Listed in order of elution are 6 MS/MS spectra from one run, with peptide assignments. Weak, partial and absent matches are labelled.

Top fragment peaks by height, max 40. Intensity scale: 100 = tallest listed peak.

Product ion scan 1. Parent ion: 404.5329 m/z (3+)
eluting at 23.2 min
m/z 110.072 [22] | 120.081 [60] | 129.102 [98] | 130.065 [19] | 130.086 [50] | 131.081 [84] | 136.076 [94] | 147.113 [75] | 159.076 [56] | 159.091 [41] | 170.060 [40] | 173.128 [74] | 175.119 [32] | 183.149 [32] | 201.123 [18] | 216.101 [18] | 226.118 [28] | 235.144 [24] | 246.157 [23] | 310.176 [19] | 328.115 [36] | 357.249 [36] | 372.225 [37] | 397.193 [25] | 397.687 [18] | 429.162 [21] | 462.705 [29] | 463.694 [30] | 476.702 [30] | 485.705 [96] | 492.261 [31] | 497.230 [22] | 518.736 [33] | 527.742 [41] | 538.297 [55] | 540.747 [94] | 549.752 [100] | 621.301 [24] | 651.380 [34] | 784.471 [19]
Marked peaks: y1-H2O 129.102 | y1-NH3 130.086 | y1 147.113 | a2 173.128 | b2 201.123 | y3 357.249 | y7-H2O++ 397.193 | y7-NH3++ 397.687 | y9-H2O++ 497.230 | y10-H2O++ 540.747 | y10++ 549.752
Possible peptides:
* ISAETDTVPLK + a calcium ion in place of two protons (+37.947 Da) (site open), 0.40

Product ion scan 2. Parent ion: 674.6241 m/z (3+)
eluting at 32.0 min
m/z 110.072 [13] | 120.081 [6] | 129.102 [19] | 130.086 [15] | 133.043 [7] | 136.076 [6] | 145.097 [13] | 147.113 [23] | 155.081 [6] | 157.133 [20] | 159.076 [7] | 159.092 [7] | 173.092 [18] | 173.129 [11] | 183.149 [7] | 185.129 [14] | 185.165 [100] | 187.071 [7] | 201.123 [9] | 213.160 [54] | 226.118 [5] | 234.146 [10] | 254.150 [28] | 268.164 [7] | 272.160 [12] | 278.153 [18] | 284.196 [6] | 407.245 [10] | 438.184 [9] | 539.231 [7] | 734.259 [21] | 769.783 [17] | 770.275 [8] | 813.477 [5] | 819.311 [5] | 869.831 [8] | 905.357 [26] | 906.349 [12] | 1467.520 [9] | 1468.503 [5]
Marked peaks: y1-H2O 129.102 | y1-NH3 130.086 | Imm-C(cam) 133.043 | internal-AT-CO 145.097 | y1 147.113 | internal-AT-H2O 155.081 | internal-AT 173.092 | internal-TV-CO 173.129 | a2 185.165 | internal-TV 201.123 | b2 213.160 | internal-VAT-H2O 254.150 | internal-VAP 268.164 | internal-VAT 272.160 | y2 278.153 | b3 284.196 | y3 438.184 | y4 539.231 | y12++ 734.259 | y13++ 769.783 | y14++ 819.311 | y15++ 869.831 | y16++ 905.357 | y7 906.349 | y12 1467.520
Possible peptides:
* IVATVAPC(+57.02)C(+57.02)SGDMVTC(+57.02)MK + a sodium ion in place of a proton (+21.982 Da) (site open), 0.90

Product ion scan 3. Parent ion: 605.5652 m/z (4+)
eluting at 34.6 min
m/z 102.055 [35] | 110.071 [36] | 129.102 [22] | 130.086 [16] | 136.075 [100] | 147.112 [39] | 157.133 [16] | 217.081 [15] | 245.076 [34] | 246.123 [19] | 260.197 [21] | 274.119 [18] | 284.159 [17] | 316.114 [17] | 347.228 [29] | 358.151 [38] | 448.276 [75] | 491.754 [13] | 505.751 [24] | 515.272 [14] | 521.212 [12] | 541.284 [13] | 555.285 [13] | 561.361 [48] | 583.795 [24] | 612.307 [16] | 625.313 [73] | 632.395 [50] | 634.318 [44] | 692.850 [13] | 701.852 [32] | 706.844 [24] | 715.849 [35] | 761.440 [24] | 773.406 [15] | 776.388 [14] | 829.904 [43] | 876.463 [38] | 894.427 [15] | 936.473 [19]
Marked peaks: Imm-E 102.055 | Imm-H 110.071 | y1-H2O 129.102 | y1-NH3 130.086 | Imm-Y 136.075 | y1 147.112 | internal-DE-CO 217.081 | internal-DE 245.076 | y2 260.197 | internal-DEA 316.114 | y3 347.228 | b3 358.151 | y4 448.276 | b8++ 505.751 | b4 521.212 | b9++ 555.285 | y5 561.361 | b10++ 583.795 | b11-H2O++ 625.313 | y6 632.395 | b11++ 634.318 | b12-H2O++ 706.844 | b12++ 715.849 | y7 761.440 | b6 776.388 | b14++ 829.904 | y8 876.463 | b15++ 894.427
Possible peptides:
* YGHYVRPHVGTYLDEAITSIK, 0.99
Modified residues: none; Precursor mass error: -0.6 ppm; Bond coverage: 16 of 20; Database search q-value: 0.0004; Order not shown by the fragments: Y1-H3, V5-R6, P7-H8

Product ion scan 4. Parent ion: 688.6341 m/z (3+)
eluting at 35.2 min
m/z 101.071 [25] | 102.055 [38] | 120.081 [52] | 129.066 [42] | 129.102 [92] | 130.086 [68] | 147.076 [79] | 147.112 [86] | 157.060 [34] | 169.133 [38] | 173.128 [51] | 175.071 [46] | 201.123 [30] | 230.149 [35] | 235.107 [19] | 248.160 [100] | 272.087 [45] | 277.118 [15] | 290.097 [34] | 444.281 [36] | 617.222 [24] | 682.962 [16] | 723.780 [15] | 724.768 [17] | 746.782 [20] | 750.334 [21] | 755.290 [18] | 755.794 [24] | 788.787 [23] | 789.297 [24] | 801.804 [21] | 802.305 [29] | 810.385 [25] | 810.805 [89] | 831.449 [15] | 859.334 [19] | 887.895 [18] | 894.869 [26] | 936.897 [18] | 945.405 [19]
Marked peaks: Imm-Q 101.071 | Imm-E 102.055 | Imm-F 120.081 | y1-H2O 129.102 | y1-NH3 130.086 | a2 147.076 | y1 147.112 | b2-H2O 157.060 | internal-VT-CO 173.128 | b2 175.071 | internal-VT 201.123 | y2-H2O 230.149 | y2 248.160 | b3-H2O 272.087 | internal-FE 277.118 | b3 290.097 | y4 444.281 | precursor-NH3+++ 682.962 | y8 831.449 | y15++ 887.895 | y16-NH3++ 936.897 | y16++ 945.405
Possible peptides:
* SSDFELLC(+57.02)QDGTTQPVTK with a calcium ion in place of two protons (+37.947 Da); the site is not settled, 0.40

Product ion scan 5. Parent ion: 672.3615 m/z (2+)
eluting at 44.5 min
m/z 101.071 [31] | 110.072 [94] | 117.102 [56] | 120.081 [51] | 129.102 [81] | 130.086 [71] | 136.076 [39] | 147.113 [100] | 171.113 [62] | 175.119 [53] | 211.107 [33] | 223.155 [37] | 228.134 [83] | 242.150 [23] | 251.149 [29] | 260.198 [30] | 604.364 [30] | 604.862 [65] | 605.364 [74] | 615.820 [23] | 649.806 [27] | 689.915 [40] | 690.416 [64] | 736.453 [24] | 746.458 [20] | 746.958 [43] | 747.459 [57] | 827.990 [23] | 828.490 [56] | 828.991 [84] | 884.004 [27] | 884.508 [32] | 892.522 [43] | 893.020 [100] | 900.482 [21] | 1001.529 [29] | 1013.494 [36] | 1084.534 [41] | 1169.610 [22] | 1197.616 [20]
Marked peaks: Imm-F 120.081 | y1-H2O 129.102 | y1-NH3 130.086 | y1 147.113 | b2 171.113 | b3 242.150 | y2 260.198 | y12++ 615.820 | y8 900.482 | y9 1001.529 | b10 1013.494 | b11 1084.534 | b12 1197.616
Possible peptides:
* LGATTASIFEALK with a sodium ion in place of a proton (+21.982 Da) (unlocalised), 0.90

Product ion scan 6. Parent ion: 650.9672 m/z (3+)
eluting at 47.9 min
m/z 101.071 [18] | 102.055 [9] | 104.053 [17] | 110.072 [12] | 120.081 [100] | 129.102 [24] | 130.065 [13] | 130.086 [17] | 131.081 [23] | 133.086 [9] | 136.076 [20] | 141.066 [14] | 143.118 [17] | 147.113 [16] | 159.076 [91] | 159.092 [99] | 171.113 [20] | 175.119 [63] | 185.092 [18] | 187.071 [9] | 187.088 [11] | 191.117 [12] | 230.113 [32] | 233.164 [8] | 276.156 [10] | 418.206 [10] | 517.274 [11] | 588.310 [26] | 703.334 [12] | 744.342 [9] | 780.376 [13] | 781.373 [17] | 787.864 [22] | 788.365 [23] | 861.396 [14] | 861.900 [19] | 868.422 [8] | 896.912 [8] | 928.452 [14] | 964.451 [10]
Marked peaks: none
Possible peptides: no confident match

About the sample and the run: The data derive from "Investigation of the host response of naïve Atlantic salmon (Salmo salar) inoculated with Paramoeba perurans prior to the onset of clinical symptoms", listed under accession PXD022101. In terms of species, the sample is from Salmo salar. Protease for the digest: trypsin. Measured on Q Exactive (HCD).